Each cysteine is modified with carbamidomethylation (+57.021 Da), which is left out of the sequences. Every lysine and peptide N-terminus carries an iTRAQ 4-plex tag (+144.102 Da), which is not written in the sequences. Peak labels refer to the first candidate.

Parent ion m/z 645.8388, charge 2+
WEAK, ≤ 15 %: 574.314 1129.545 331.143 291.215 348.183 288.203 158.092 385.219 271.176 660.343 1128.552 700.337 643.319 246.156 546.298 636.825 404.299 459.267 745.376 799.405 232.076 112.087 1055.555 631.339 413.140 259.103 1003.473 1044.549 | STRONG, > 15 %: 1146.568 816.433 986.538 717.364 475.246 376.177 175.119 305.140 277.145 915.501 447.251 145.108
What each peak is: 175.119 y1+ +R, 288.203 y2+ +L, 459.267 y4+ +GN, 546.298 y5+ +S, 660.343 y6+ +N, 717.364 y7+ +G, 816.433 y8+ +V, 915.501 y9+ +V, 986.538 y10+ +A, 305.140 b1+ +C, 376.177 b2+ +A, 475.246 b3+ +V, 574.314 b4+ +V, 631.339 b5+ +G, 745.376 b6+ +N, 1003.473 b9+ +SGN, 158.092 y1-NH3+, 271.176 y2-NH3+, 385.219 y3-NH3+, 643.319 y6-NH3+, 700.337 y7-NH3+, 799.405 y8-NH3+, 277.145 a1+, 348.183 a2+, 447.251 a3+, 259.103 internal GNS, 112.087 imm R-NH3, 145.108 intact tag
Leading candidate: CAVVGNSGNLR 0.99
PTMs: only the fixed ones | Molecular formula: C49[13C]3H91N18[15N]O17S | Calculated mass: 1289.6632 Da | Mass error: -0.1 ppm | Matched intensity: 74% | Precursor neutral mass: 1289.663 Da | Order not fixed by the main ion series: G8-N9

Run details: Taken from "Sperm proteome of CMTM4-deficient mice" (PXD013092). Sample: Mus musculus. Digestion enzyme: trypsin. Instrument | Q Exactive.